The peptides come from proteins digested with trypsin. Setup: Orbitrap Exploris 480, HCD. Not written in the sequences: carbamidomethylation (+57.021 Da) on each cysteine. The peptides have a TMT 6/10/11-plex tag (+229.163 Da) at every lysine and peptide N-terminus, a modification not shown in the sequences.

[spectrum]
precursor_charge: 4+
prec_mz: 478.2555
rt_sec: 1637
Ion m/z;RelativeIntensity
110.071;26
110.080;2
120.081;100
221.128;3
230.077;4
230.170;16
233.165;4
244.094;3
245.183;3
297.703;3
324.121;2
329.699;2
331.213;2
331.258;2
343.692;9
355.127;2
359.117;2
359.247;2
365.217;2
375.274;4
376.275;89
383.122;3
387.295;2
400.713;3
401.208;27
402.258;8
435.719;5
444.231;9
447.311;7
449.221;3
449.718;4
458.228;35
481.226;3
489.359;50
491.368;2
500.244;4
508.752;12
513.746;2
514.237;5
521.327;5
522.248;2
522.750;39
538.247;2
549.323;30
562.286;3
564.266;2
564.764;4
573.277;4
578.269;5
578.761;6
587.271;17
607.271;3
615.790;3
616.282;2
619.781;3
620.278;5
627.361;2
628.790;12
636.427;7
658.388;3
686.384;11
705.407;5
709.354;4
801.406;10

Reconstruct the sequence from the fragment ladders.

The neutral mass of the precursor (m/z 478.2555, 4+) is 1908.993 Da.

We read the y series from the C-terminus, starting from water plus a proton (19.018):
y1 376.275: +357.257 = K(+229.16)
y2 489.359: +113.084 = L/I
y3 636.427: +147.068 = F
How far from the last y ion to MH+? 1273.57 = residues left unassigned

b ions in order from the N-terminus, measured from a proton (1.007):
b1 331.213: +330.206 = T with the terminal +229.16
b2 402.258: +71.045 = A
b3 549.323: +147.065 = F
b4 686.384: +137.061 = H
b5 801.406: +115.022 = D

The complement of y 636.427 lies 473.17 from b 801.406: residues left unassigned

Partial sequence: TAFHD<473.17>FLK. Read L as L or I.

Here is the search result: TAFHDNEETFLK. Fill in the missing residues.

473.17 = NEET (calculated 473.176)
Total: 1908.999 Da calculated, 1908.993 Da from the precursor.

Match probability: 99%
Marked peaks: 376.275 y1 +K, 489.359 y2 +L, 245.183 y2++, 636.427 y3 +F, 331.213 b1 +T, 402.258 b2 +A, 549.323 b3 +F, 686.384 b4 +H, 343.692 b4++, 801.406 b5 +D, 401.208 b5++, 458.228 b6++ +N, 522.750 b7++ +E, 587.271 b8++ +E, 359.247 y1-NH3, 449.221 b6-H2O++, 449.718 b6-NH3++, 513.746 b7-H2O++, 514.237 b7-NH3++, 578.269 b8-H2O++, 578.761 b8-NH3++, 628.790 b9-H2O++, 521.327 a3, 658.388 a4, 230.077 int(DN), 244.094 int(NE), 359.117 int(DNE), 110.071 imm(H), 120.081 imm(F), 230.170 tag ion